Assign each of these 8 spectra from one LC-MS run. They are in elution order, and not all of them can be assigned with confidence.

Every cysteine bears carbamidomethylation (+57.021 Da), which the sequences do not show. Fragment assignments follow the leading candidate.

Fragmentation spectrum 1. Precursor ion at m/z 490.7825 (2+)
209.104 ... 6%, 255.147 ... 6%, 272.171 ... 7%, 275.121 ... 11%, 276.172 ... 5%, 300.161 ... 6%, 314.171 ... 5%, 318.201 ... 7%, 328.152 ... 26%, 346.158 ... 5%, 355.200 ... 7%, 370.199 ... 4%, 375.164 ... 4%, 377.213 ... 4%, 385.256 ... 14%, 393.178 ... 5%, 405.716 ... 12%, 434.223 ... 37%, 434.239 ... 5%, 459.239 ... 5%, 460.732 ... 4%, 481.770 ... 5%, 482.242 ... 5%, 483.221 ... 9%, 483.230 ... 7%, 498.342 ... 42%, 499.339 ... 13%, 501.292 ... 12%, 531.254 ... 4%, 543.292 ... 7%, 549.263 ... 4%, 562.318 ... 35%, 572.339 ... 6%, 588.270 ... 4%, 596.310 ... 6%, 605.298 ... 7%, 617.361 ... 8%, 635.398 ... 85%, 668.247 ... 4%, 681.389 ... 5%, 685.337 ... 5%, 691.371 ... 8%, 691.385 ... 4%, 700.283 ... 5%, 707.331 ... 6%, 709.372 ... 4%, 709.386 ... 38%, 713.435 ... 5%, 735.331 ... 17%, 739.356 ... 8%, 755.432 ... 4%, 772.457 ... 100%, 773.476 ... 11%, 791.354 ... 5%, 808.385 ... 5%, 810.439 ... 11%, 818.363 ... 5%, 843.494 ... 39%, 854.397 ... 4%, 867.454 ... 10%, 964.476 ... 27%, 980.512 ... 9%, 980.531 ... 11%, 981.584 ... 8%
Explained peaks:
y(2): 272.171
y(3): 385.256
y(4): 498.342
y(5): 635.398
y(5)++: 318.201
y(6): 772.457
y(7): 843.494
b(2): 209.104
b(3): 346.158
b(4): 483.221
b(5): 596.310
b(6): 709.386
b(6)++: 355.200
y(2)-NH3: 255.147
y(6)-NH3: 755.432
b(3)-H2O: 328.152
b(6)-H2O: 691.385
a(6): 681.389
parent-H2O++: 481.770
internal HHII: 501.292
Possible peptides:
- HAHHIIPR (prob. 99%)
Probable second peptide in the scan: NGTFKGETK, charge 2, m/z 491.25; its peaks: y(4) 434.223, y(5) 562.318, y(7) 810.439, y(8) 867.454

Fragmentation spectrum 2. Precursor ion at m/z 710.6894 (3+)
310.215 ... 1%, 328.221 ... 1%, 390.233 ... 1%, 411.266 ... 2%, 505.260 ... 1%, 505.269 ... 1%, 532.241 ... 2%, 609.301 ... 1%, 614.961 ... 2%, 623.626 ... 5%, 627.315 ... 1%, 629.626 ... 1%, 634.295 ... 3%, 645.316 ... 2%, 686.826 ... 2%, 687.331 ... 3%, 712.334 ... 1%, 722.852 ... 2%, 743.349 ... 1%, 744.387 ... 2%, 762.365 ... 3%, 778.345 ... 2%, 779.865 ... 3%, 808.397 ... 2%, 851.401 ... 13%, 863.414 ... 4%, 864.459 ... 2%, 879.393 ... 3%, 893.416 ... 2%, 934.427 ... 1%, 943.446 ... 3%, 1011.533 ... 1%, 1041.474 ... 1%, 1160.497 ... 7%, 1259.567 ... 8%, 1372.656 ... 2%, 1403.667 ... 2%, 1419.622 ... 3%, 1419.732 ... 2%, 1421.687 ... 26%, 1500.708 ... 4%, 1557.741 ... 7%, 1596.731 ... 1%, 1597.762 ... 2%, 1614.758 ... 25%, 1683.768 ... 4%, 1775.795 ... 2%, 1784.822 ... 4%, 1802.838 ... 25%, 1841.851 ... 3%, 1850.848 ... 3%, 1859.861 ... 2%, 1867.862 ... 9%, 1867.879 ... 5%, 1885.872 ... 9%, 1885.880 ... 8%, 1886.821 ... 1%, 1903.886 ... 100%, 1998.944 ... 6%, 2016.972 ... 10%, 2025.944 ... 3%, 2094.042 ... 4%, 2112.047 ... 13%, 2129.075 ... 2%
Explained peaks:
y(3): 390.233
y(4): 505.260
y(5): 634.295
y(6): 762.365
y(7): 863.414
y(9): 1160.497
y(10): 1259.567
y(11): 1372.656
y(11)++: 686.826
y(13): 1500.708
y(14): 1557.741
y(15): 1614.758
y(16)++: 851.401
y(17): 1802.838
y(18): 1903.886
y(19): 2016.972
b(3): 328.221
y(15)-H2O: 1596.731
y(16)-H2O: 1683.768
y(17)-H2O: 1784.822
y(17)-NH3++: 893.416
y(18)-H2O: 1885.872
y(18)-H2O++: 943.446
y(19)-H2O: 1998.944
b(3)-H2O: 310.215
b(4)-H2O: 411.266
y(11)++ isotope: 687.331
Possible peptides:
- IITTSGGGALVCHTQEDKDK (prob. 99%)

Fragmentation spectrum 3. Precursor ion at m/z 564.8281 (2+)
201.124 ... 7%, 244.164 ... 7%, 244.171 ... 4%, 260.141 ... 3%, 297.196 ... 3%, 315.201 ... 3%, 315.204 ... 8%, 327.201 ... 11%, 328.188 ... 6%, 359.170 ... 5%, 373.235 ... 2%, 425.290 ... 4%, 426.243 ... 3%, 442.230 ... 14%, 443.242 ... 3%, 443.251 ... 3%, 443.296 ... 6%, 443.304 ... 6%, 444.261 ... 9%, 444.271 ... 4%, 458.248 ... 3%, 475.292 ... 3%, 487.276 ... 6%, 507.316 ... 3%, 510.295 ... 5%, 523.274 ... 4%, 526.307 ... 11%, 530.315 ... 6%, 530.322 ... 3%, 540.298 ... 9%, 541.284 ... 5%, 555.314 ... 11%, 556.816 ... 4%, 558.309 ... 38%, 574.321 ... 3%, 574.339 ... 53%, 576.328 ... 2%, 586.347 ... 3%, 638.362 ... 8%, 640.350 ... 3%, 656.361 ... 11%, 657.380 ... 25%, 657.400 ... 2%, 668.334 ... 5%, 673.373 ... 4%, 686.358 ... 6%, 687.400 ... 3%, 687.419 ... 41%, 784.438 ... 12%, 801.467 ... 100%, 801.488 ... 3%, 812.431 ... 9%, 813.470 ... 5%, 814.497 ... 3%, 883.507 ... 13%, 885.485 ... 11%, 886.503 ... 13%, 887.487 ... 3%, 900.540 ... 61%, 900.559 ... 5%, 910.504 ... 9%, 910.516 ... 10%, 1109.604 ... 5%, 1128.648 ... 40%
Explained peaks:
y(2): 244.164
y(3): 315.204
y(4): 443.296
y(5): 574.339
y(6): 687.419
y(7): 801.467
y(8): 900.540
y(9)++: 507.316
b(3): 328.188
b(4): 442.230
b(5): 555.314
b(6): 686.358
b(8): 885.485
b(8)++: 443.251
y(4)-H2O: 425.290
y(7)-NH3: 784.438
y(8)-NH3: 883.507
b(6)-H2O: 668.334
a(2): 201.124
parent: 1128.648
internal MK: 260.141
internal IVN: 327.201
Possible peptides:
- DIVNIMKAPK (prob. 99%)

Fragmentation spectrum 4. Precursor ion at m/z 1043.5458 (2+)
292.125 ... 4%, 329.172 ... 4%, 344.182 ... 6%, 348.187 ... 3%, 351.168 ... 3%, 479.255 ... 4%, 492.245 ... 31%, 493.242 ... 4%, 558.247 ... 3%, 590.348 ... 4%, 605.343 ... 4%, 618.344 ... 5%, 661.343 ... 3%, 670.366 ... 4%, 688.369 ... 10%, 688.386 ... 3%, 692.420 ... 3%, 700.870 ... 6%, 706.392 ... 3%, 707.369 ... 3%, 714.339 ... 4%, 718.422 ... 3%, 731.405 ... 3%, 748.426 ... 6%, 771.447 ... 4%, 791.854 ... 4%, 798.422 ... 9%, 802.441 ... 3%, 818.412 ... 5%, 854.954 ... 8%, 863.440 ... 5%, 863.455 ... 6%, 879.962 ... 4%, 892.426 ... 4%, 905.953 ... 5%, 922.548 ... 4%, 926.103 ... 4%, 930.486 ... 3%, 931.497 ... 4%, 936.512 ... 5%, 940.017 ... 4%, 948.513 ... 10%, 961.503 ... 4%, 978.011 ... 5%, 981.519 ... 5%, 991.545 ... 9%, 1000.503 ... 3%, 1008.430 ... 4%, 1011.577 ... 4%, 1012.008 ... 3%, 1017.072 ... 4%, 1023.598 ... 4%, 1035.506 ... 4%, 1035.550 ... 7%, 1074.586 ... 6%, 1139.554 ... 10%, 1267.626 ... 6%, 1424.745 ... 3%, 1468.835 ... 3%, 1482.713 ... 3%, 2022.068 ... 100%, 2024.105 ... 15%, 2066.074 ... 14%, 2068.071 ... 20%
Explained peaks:
y(5): 590.348
y(7): 748.426
y(8): 863.440
y(9): 991.545
y(11): 1267.626
b(5): 492.245
b(9): 948.513
y(7)-NH3: 731.405
y(10)-CH4SO: 1074.586
b(7)-H2O: 688.369
b(9)-H2O: 930.486
Possible peptides:
- SGAYLLTLEM(+15.99)KDGTTQTIK (prob. 90%)

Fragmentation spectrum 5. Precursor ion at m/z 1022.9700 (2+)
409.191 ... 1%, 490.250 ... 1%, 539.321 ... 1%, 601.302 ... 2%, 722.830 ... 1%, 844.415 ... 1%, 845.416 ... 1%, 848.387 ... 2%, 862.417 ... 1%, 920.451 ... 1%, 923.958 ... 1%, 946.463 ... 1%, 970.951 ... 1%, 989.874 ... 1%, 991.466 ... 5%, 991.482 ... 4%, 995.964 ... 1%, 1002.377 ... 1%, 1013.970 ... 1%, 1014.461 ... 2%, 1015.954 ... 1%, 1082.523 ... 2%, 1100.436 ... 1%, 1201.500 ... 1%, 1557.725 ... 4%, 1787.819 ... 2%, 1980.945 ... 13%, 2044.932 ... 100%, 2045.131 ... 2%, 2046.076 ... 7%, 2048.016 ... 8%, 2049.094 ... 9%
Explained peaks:
y(6): 848.387
y(9): 1201.500
y(11)++: 722.830
y(12): 1557.725
y(14): 1787.819
b(5): 601.302
b(7): 844.415
b(9): 1082.523
y(4)-CH4SO: 490.250
parent-H2O++: 1013.970
parent-NH3++: 1014.461
parent: 2044.932
Possible peptides:
- AWTELKDTHDFFM(+15.99)MTR (prob. 50%)
- AWTELKDTHDFFMM(+15.99)TR (prob. 40%)
These differ only in where the modification sits.

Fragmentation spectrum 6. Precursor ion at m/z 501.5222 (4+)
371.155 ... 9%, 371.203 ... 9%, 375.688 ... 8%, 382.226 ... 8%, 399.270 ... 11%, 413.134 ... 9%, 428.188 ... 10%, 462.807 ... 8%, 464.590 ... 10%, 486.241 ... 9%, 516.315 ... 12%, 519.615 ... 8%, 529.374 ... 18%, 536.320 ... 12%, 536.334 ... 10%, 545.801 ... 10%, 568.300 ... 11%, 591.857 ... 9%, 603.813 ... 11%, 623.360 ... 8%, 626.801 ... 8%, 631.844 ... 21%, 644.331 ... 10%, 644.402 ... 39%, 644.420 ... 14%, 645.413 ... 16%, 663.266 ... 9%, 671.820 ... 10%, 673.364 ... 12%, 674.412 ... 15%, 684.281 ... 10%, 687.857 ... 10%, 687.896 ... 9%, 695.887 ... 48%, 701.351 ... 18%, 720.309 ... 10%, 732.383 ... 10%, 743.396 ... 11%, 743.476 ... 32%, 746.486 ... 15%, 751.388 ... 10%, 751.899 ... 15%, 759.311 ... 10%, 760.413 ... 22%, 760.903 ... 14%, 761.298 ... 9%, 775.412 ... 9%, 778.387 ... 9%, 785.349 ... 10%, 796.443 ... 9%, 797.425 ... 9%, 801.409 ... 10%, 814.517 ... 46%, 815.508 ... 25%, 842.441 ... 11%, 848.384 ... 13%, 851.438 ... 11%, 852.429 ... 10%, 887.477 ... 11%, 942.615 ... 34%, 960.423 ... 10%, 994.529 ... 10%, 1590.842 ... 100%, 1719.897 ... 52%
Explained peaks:
y(4): 529.374
y(5): 644.402
y(6): 743.476
y(7): 814.517
y(8): 942.615
y(9)++: 536.334
y(12)++: 695.887
y(13)++: 760.413
y(14): 1590.842
y(15): 1719.897
y(3)-NH3: 399.270
y(8)-H2O++: 462.807
y(13)-NH3++: 751.899
y(15)-H2O++: 851.438
b(13)-NH3++: 671.820
b(16)-NH3++: 842.441
Possible peptides:
- ALVEAEGDFEKAVDILRK (prob. 99%)

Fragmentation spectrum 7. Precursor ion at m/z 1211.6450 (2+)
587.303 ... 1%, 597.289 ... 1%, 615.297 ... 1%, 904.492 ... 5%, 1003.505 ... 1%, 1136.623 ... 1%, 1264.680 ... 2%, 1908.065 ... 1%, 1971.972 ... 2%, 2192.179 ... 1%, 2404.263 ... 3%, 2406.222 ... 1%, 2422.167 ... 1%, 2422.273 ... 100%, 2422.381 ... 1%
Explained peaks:
y(10): 1136.623
y(12): 1264.680
y(17)++: 904.492
y(21): 2192.179
b(6): 615.297
b(6)-H2O: 597.289
a(6): 587.303
parent: 2422.273
Possible peptides:
- TEIGDVPLSVFGAHNLLNLEGAR (prob. 60%)

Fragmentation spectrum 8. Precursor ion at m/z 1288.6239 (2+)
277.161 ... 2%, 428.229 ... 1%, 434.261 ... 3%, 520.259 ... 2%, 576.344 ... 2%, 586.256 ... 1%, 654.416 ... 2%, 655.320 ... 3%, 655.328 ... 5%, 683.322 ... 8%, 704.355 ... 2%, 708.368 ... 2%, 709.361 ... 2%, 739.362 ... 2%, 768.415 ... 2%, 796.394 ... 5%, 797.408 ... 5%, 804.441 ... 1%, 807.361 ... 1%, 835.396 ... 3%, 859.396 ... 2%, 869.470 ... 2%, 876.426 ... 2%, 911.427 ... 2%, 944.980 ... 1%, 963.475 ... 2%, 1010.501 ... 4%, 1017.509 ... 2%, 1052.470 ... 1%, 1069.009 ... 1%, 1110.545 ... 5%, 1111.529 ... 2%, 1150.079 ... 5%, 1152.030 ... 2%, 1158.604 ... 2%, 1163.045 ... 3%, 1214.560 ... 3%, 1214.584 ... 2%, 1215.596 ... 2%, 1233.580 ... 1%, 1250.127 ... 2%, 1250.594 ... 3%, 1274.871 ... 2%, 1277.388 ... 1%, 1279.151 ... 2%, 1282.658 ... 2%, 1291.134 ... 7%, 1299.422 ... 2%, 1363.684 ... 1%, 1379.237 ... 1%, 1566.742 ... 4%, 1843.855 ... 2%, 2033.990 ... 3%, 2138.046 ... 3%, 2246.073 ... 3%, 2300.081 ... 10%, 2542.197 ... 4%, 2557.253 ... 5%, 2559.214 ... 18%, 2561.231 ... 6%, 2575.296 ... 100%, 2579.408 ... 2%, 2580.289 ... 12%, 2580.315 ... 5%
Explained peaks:
y(4): 434.261
y(6): 576.344
y(9): 876.426
y(10): 963.475
y(11): 1110.545
y(16): 1566.742
y(21)++: 1069.009
y(22): 2300.081
b(5): 683.322
b(6): 796.394
b(7): 911.427
b(8): 1010.501
a(5): 655.320
Possible peptides:
- YLYGWIDVNGDGIFSGNEAATVSK (prob. 90%)

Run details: Source organism: Chryseobacterium nematophagum. Overnight culture supernatants were filtered and proteins precipitated with TCA, then digested with trypsin by FASP. Peptides were run by nanoLC on a C18 Aurora column coupled to a timsTOF HT in DDA-PASEF mode. Sample details: material: culture supernatant (secreted proteins); genotype: wild type; time: overnight culture; extract: TCA precipitation. enzyme=trypsin. Instrument = timsTOF HT.